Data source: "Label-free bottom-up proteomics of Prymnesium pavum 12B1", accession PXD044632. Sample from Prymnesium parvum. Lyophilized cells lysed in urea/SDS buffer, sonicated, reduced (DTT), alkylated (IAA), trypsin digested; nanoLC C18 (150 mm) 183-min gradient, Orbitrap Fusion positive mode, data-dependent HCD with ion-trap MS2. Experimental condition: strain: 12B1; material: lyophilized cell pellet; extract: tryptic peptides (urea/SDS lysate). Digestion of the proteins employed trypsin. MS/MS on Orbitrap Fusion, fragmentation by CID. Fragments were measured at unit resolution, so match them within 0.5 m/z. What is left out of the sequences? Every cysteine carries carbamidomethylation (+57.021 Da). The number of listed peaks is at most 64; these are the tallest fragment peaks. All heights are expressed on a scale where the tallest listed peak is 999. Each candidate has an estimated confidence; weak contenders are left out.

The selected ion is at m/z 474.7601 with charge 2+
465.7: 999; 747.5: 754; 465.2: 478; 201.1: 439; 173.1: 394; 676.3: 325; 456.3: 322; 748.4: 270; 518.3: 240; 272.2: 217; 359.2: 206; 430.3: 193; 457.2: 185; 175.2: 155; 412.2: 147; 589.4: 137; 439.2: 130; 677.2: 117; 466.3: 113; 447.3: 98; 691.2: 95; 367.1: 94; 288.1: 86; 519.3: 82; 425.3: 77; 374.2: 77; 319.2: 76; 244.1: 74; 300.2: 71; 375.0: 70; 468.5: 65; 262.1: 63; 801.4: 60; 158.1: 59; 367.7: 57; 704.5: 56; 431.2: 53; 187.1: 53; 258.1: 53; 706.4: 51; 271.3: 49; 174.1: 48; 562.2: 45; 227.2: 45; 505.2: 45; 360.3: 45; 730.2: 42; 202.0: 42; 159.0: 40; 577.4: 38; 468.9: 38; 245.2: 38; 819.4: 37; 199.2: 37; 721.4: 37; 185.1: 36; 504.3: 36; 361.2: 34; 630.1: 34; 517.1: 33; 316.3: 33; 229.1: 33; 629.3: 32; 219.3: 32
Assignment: SLASAAQTAK as its M+1 isotope 90%; alternatively KMLGSLGDK 5%
Formula: C39H70N12O15 | Theoretical neutral mass: 946.5084 Da | Share of listed intensity explained: 61% | Precursor neutral mass: 947.506 Da (M+1 peak)
Assigned peaks under the best match: 319.2 is y3, 447.3 is y4, 518.3 is y5, 589.4 is y6, 676.3 is y7, 747.5 is y8, 374.2 is y8^2+, 201.1 is b2, 272.2 is b3, 359.2 is b4, 430.3 is b5, 629.3 is b7, 801.4 is b9, 412.2 is b5-18, 173.1 is a2, 244.1 is a3, 465.7 is parent-18^2+, 360.3 is b4 isotope, 431.2 is b5 isotope, 519.3 is y5 isotope, 677.2 is y7 isotope, 748.4 is y8 isotope